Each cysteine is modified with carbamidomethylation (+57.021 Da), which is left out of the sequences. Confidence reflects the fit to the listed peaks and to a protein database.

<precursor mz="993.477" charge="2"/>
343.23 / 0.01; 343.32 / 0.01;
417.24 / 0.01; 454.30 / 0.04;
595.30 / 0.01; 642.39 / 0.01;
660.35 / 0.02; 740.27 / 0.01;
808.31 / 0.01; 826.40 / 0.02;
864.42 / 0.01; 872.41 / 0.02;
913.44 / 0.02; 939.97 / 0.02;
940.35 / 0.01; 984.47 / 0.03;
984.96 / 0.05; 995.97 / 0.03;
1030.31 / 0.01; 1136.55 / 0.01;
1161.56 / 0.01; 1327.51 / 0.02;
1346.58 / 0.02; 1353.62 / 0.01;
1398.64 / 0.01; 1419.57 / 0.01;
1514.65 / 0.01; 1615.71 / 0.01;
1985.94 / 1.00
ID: LSAVNSANDNSSADWPIPK, 0.60
Labelled peaks: precursor at 1985.94, precursor-NH3^2 at 984.96, y4 at 454.30, precursor-H2O^2 at 984.47, b14 at 1346.58, b9 at 872.41, y15 at 1615.71, b15-H2O at 1514.65

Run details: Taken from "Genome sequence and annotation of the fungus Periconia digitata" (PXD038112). Species of origin: Periconia digitata. The sample: strain: Y3 (CNCM I-4278); material: mycelium. Protease for the digest: trypsin. The instrument used was timsTOF Pro.